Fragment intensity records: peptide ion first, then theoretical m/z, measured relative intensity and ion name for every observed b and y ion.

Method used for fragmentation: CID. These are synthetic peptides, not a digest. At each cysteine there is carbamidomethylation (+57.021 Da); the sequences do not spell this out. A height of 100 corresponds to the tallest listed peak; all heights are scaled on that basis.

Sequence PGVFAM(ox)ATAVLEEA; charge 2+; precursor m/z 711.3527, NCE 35
219.098|9 = y2
348.140|12 = y3
401.218|6 = b4
461.224|38 = y4
472.255|9 = b5
560.293|29 = y5
619.291|18 = b6
631.330|100 = y6
690.328|65 = b7
732.377|12 = y7
791.376|26 = b8
803.415|15 = y8
862.413|26 = b9
950.450|9 = y9
961.481|97 = b10
1021.487|6 = y10
1074.565|56 = b11
1203.608|41 = b12

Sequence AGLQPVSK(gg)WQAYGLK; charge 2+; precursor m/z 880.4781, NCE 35
317.218|8 = y3
370.208|13 = b4
467.261|1 = b5
480.282|11 = y4
551.319|14 = y5
566.330|10 = b6
597.817|8 = y9++
647.351|2 = y10++
653.362|4 = b7
679.377|14 = y6
695.878|52 = y11++
722.373|1 = b12++
750.883|42 = b13++
759.907|5 = y12++
807.425|3 = b14++
816.449|13 = y13++
844.960|6 = y14++
865.457|24 = y7
895.500|8 = b8
1081.579|7 = b9
1107.595|13 = y8
1194.627|38 = y9
1209.637|6 = b10
1280.675|6 = b11
1293.695|5 = y10
1390.748|100 = y11
1443.738|7 = b12
1613.844|2 = b14

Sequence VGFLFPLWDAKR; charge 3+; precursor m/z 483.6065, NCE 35
157.097|3 = b2
304.166|8 = b3
417.250|7 = b4
443.251|15 = y7++
516.785|50 = y8++
564.318|3 = b5
573.327|35 = y9++
646.861|49 = y10++
675.357|100 = y5
885.494|2 = y7

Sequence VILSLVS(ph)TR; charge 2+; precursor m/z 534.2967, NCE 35
175.119|4 = y1
213.160|43 = b2
276.167|11 = y2
326.244|19 = b3
328.162|2 = y5++
371.678|2 = y6++
413.276|15 = b4
428.220|42 = y7++
443.165|35 = y3
484.762|24 = y8++
526.360|42 = b5
542.233|15 = y4
625.428|22 = b6
655.317|15 = y5
742.349|54 = y6
792.427|2 = b7
855.434|100 = y7
893.474|2 = b8

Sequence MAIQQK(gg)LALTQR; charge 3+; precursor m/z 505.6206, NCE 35
175.119|10 = y1
203.085|17 = b2
259.158|3 = y4++
294.677|2 = y5++
303.178|11 = y2
316.169|17 = b3
351.219|5 = y6++
404.225|59 = y3
407.716|13 = b6++
444.228|21 = b4
464.258|27 = b7++
472.288|22 = y7++
499.776|7 = b8++
517.309|85 = y4
536.317|12 = y8++
556.318|33 = b9++
572.286|29 = b5
588.346|100 = y5
600.346|19 = y9++
606.842|7 = b10++
656.888|60 = y10++
670.871|2 = b11++
692.407|32 = y11++
701.430|25 = y6
814.424|6 = b6
927.508|3 = b7
998.545|3 = b8

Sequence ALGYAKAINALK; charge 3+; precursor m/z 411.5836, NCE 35
185.128|7 = b2
405.213|2 = b4
496.300|2 = y9++
524.811|100 = y10++
581.353|4 = y11++

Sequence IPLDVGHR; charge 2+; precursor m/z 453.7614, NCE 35
175.119|2 = y1
211.144|5 = b2
324.228|2 = b3
348.693|4 = y6++
369.199|6 = y3
397.219|100 = y7++
439.255|6 = b4
468.268|9 = y4
538.324|2 = b5
583.295|10 = y5
696.379|15 = y6
732.404|2 = b7
793.432|7 = y7

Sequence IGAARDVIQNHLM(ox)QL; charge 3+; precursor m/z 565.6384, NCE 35
242.150|7 = b3
260.160|5 = y2
342.195|1 = b7++
398.737|5 = b8++
407.196|3 = y3
450.224|2 = y7++
462.767|4 = b9++
520.280|1 = y4
556.300|3 = y9++
588.318|3 = b11++
644.860|16 = b12++
683.383|6 = b7
718.377|100 = b13++
727.383|4 = y12++
762.901|7 = y13++
771.382|2 = y6
782.407|65 = b14++
791.412|14 = y14++
796.468|3 = b8
899.440|3 = y7

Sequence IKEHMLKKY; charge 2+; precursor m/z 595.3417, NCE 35
242.186|8 = b2
310.176|18 = y2
371.229|12 = b3
438.271|5 = y3
440.757|4 = b7++
474.752|4 = y7++
504.805|100 = b8++
508.288|7 = b4
538.800|14 = y8++
551.355|5 = y4
639.328|10 = b5
682.396|6 = y5
752.412|19 = b6
819.455|14 = y6
880.507|33 = b7
948.497|21 = y7
1008.602|1 = b8

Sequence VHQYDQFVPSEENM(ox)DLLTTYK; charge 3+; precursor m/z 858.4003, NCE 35
411.224|2 = y3
459.709|2 = b7++
500.755|1 = y8++
509.243|4 = b8++
512.271|5 = y4
557.776|2 = y9++
625.356|3 = y5
730.335|1 = y12++
738.440|2 = y6
771.342|7 = b6
778.861|100 = y13++
828.395|6 = y14++
918.410|9 = b7
974.923|3 = b16++
1000.502|2 = y8
1017.479|42 = b8
1023.472|1 = y17++
1031.465|7 = b17++
1081.989|4 = b18++
1114.545|3 = y9
1132.512|1 = b19++
1243.588|2 = y10
1556.715|6 = y13